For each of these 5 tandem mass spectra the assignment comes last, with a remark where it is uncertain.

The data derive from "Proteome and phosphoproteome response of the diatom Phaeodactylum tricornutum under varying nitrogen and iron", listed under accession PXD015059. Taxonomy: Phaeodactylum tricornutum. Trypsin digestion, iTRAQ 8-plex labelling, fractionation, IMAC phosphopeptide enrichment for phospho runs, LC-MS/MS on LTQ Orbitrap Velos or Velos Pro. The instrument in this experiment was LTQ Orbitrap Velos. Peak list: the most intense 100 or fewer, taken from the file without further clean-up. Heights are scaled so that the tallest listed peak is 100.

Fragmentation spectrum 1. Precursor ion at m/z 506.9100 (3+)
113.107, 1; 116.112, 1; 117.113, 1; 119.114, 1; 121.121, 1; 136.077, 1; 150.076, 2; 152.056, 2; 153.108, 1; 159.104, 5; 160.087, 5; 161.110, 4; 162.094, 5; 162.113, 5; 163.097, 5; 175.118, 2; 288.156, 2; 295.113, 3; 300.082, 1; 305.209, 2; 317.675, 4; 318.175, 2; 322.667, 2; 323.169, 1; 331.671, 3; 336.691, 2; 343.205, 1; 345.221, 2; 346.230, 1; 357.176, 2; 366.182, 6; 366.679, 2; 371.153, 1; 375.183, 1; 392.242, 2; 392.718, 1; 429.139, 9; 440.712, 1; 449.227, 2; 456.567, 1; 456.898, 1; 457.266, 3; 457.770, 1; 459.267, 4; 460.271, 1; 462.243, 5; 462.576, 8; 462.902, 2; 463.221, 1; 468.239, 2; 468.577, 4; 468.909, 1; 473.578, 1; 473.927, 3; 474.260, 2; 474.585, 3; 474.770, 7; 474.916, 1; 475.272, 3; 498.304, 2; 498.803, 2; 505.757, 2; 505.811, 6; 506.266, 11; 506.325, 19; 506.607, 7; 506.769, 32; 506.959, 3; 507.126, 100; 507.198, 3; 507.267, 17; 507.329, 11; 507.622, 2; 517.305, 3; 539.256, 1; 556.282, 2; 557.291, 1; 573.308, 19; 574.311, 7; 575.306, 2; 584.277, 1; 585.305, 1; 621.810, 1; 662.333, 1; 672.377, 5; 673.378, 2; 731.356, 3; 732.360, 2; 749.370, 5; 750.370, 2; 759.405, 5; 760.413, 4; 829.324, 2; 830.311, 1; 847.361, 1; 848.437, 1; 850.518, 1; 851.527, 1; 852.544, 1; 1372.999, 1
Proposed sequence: [iTRAQ8plex]-SNS[Phospho]SSVNNGLR (prob. 85%); else [iTRAQ8plex]-S[Phospho]NSSSVNNGLR (prob. 5%); else [iTRAQ8plex]-SNSS[Phospho]SVNNGLR (prob. 5%)
Modifications: an iTRAQ 8-plex tag on the N-terminus and phosphorylation on S3
Calculated mass: 1517.7142 Da
Bond coverage: 7 of 10
Labelled peaks (top candidate): 175.118 -> y1 +R | 345.221 -> y3 +GL | 459.267 -> y4 +N | 573.308 -> y5 +N | 672.377 -> y6 +V | 336.691 -> y6++ | 759.405 -> y7 +S | 392.242 -> b1 +[iTRAQ8plex]-S | 847.361 -> b5 | 556.282 -> y5-NH3 | 575.306 -> b3-H3PO4 | 662.333 -> b4-H3PO4 | 749.370 -> b5-H3PO4 | 829.324 -> b5-H2O | 830.311 -> b5-NH3 | 848.437 -> b6-H3PO4 | 305.209 -> tag ion | 113.107 -> reporter ion | 116.112 -> reporter ion | 117.113 -> reporter ion | 119.114 -> reporter ion | 121.121 -> reporter ion | 346.230 -> y3 13C | 460.271 -> y4 13C | 557.291 -> y5-NH3 13C | 574.311 -> y5 13C | 673.378 -> y6 13C | 750.370 -> b5-H3PO4 13C | 760.413 -> y7 13C

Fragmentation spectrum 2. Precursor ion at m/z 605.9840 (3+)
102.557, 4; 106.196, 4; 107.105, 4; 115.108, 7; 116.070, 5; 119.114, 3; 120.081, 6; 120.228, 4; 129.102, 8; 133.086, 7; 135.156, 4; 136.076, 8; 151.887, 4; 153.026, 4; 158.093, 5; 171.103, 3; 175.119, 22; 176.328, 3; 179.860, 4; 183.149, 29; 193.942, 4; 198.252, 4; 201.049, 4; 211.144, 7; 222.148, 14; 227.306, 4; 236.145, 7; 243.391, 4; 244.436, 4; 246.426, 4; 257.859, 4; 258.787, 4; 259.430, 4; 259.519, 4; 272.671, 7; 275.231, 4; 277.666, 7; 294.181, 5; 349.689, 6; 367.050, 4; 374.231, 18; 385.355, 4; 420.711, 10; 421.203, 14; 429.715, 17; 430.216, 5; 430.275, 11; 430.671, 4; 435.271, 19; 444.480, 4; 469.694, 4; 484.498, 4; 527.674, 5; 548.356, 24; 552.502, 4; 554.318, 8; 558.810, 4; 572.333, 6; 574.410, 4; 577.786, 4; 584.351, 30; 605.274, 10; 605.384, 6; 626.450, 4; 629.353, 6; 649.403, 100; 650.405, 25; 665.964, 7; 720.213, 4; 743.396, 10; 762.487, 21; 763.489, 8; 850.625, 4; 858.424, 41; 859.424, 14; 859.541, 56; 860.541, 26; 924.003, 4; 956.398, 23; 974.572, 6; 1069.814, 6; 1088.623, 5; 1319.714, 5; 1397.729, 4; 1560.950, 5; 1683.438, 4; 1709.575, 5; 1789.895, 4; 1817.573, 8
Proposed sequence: no reliable match

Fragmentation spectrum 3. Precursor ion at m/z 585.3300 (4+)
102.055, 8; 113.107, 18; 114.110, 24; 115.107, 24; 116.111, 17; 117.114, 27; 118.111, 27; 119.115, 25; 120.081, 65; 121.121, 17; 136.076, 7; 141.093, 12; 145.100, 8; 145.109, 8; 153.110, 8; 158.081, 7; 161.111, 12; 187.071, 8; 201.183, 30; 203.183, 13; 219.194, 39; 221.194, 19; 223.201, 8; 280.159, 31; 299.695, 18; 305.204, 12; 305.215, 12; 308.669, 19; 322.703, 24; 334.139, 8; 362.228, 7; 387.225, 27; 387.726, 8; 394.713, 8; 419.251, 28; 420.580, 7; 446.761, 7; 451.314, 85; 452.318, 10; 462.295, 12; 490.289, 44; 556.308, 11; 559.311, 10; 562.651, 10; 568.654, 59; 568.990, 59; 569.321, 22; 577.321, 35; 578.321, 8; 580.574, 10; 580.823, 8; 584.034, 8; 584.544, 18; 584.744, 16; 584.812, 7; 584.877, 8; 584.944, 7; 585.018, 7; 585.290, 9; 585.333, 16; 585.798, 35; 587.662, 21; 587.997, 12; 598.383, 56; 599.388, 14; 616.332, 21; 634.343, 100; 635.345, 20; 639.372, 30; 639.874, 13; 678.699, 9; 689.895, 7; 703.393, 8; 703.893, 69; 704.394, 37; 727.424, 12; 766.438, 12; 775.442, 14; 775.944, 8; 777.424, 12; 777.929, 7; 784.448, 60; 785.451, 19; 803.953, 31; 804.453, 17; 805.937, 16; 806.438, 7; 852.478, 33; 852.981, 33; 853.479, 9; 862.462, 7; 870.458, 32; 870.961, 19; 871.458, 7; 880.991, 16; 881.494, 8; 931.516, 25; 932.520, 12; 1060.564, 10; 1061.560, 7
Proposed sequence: [iTRAQ8plex]-GGASGPGGK[iTRAQ8plex]EFGEFK[iTRAQ8plex] isolated at M+1 (prob. 99%)
Modifications: an iTRAQ 8-plex tag on the N-terminus, an iTRAQ 8-plex tag on K9 and an iTRAQ 8-plex tag on K15
Calculated mass: 2336.2893 Da
Bond coverage: 12 of 14
Labelled peaks: 451.314 -> y1 +K[iTRAQ8plex] | 598.383 -> y2 +F | 299.695 -> y2++ | 727.424 -> y3 +E | 784.448 -> y4 +G | 931.516 -> y5 +F | 1060.564 -> y6 +E | 775.442 -> y8++ +GK[iTRAQ8plex] | 803.953 -> y9++ +G | 852.478 -> y10++ +P | 568.654 -> y10+++ | 880.991 -> y11++ +G | 587.662 -> y11+++ | 419.251 -> b2 +[iTRAQ8plex]-GG | 490.289 -> b3 +A | 577.321 -> b4 +S | 634.343 -> b5 +G | 639.372 -> b9++ | 703.893 -> b10++ +E | 777.424 -> b11++ +F | 805.937 -> b12++ +G | 870.458 -> b13++ +E | 766.438 -> y4-H2O | 559.311 -> b4-H2O | 616.332 -> b5-H2O | 462.295 -> a3 | 580.574 -> parent-H2O++++ | 580.823 -> parent-NH3++++ | 187.071 -> int. GE | 334.139 -> int. EFG | 102.055 -> Imm-E | 305.215 -> tag ion | 113.107 -> reporter ion | 114.110 -> reporter ion | 115.107 -> reporter ion | 116.111 -> reporter ion | 117.114 -> reporter ion | 118.111 -> reporter ion | 119.115 -> reporter ion | 121.121 -> reporter ion | 452.318 -> y1 13C | 568.990 -> y10+++ 13C | 569.321 -> y10+++ 13C2 | 578.321 -> b4 13C | 587.997 -> y11+++ 13C | 599.388 -> y2 13C | 635.345 -> b5 13C | 639.874 -> b9++ 13C | 704.394 -> b10++ 13C | 775.944 -> y8++ 13C | 777.929 -> b11++ 13C | 785.451 -> y4 13C | 804.453 -> y9++ 13C | 806.438 -> b12++ 13C | 852.981 -> y10++ 13C | 853.479 -> y10++ 13C2 | 870.961 -> b13++ 13C | 871.458 -> b13++ 13C2 | 881.494 -> y11++ 13C | 932.520 -> y5 13C | 1061.560 -> y6 13C

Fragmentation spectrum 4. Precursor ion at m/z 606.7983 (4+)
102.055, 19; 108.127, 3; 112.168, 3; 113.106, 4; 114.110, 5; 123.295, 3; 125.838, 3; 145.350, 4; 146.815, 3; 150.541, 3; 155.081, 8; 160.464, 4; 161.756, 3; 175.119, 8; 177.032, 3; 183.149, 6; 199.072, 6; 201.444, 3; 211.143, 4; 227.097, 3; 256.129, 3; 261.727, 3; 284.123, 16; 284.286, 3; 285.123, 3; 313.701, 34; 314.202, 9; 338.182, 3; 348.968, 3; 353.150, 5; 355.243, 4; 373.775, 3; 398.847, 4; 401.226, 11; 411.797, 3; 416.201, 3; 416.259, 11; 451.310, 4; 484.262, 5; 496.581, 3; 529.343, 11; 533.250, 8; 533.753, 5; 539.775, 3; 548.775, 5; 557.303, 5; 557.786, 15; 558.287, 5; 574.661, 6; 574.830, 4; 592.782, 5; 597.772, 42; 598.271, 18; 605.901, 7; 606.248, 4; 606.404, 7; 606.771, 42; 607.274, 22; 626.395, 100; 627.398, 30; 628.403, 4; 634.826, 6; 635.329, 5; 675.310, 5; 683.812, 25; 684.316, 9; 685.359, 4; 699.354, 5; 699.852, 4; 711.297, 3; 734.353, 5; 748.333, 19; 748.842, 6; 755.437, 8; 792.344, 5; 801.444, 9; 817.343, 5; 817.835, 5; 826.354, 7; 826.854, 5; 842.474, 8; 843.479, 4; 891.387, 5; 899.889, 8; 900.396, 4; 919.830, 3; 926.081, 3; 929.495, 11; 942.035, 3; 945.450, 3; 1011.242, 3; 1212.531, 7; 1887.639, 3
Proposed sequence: [iTRAQ8plex]-SRPSS[Phospho]PSEPGESSEPLLQR (prob. 75%); else [iTRAQ8plex]-SRPS[Phospho]SPSEPGESSEPLLQR (prob. 15%); else [iTRAQ8plex]-S[Phospho]RPSSPSEPGESSEPLLQR (prob. 10%)
Labelled peaks (top candidate): 175.119 -> y1 +R | 416.259 -> y3 +LQ | 529.343 -> y4 +L | 626.395 -> y5 +P | 313.701 -> y5++ | 755.437 -> y6 +E | 842.474 -> y7 +S | 929.495 -> y8 +S | 683.812 -> b10++ | 748.333 -> b11++ +E | 899.889 -> b14++ +SSE | 801.444 -> b5-H3PO4 | 401.226 -> b5-H3PO4++ | 533.250 -> b7-H2O++ | 557.786 -> b8-H3PO4++ | 597.772 -> b8-H2O++ | 634.826 -> b10-H3PO4++ | 675.310 -> b10-NH3++ | 699.354 -> b11-H3PO4++ | 826.354 -> b13-H2O++ | 155.081 -> int. PG | 183.149 -> int. PL-CO | 211.143 -> int. PL | 284.123 -> int. EPG | 102.055 -> Imm-E | 113.106 -> reporter ion | 114.110 -> reporter ion | 285.123 -> int. EPG 13C | 314.202 -> y5++ 13C | 533.753 -> b7-H2O++ 13C | 558.287 -> b8-H3PO4++ 13C | 598.271 -> b8-H2O++ 13C | 627.398 -> y5 13C | 628.403 -> y5 13C2 | 635.329 -> b10-H3PO4++ 13C | 684.316 -> b10++ 13C | 699.852 -> b11-H3PO4++ 13C | 748.842 -> b11++ 13C | 826.854 -> b13-H2O++ 13C | 843.479 -> y7 13C | 900.396 -> b14++ 13C

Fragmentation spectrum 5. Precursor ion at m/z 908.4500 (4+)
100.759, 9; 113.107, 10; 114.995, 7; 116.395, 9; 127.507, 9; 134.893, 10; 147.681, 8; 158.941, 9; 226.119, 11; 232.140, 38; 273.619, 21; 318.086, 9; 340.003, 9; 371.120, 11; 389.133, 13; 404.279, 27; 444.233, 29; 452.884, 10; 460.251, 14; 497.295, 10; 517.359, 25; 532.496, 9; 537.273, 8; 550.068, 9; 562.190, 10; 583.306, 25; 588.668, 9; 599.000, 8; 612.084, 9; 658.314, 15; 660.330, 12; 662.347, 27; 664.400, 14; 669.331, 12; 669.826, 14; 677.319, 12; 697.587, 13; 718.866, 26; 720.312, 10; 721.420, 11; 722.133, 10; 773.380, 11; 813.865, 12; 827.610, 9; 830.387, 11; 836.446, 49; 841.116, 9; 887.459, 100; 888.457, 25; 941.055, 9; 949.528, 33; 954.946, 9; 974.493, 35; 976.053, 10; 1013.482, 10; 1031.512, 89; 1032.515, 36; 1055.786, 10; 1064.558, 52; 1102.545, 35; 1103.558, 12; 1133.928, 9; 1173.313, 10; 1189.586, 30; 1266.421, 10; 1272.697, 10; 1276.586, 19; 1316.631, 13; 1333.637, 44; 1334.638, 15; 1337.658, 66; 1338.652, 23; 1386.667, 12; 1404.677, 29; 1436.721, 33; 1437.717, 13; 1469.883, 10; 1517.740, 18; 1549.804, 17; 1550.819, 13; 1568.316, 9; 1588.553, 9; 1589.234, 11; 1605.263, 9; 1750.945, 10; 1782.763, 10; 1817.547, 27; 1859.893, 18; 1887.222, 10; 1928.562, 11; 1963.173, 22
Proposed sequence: [iTRAQ8plex]-VIM[Oxidation]GDIDTGDVLM[Oxidation]TSEVLAGSSAGSPQTTLDGR isolated at M+1 (prob. 99%)
Modifications: an iTRAQ 8-plex tag on the N-terminus, oxidation on M3 and oxidation on M13
Calculated mass: 3628.7755 Da
Bond coverage: 21 of 32
Labelled peaks: 232.140 -> y2 +GR | 460.251 -> y4 +LD | 662.347 -> y6 +TT | 887.459 -> y8 +PQ | 444.233 -> y8++ | 974.493 -> y9 +S | 1031.512 -> y10 +G | 1102.545 -> y11 +A | 1189.586 -> y12 +S | 1333.637 -> y14 +GS | 1404.677 -> y15 +A | 1517.740 -> y16 +L | 404.279 -> b1 +[iTRAQ8plex]-V | 517.359 -> b2 +I | 664.400 -> b3 +M[Oxidation] | 721.420 -> b4 +G | 836.446 -> b5 +D | 949.528 -> b6 +I | 1064.558 -> b7 +D | 1337.658 -> b10 +TGD | 1436.721 -> b11 +V | 1549.804 -> b12 +L | 773.380 -> y7-NH3 | 1013.482 -> y10-H2O | 658.314 -> y14-H2O++ | 1386.667 -> y15-H2O | 1605.263 -> y32-NH3++ | 226.119 -> int. PQ | 389.133 -> int. DTGD | 113.107 -> reporter ion | 888.457 -> y8 13C | 1032.515 -> y10 13C | 1103.558 -> y11 13C | 1334.638 -> y14 13C | 1338.652 -> b10 13C | 1437.717 -> b11 13C | 1550.819 -> b12 13C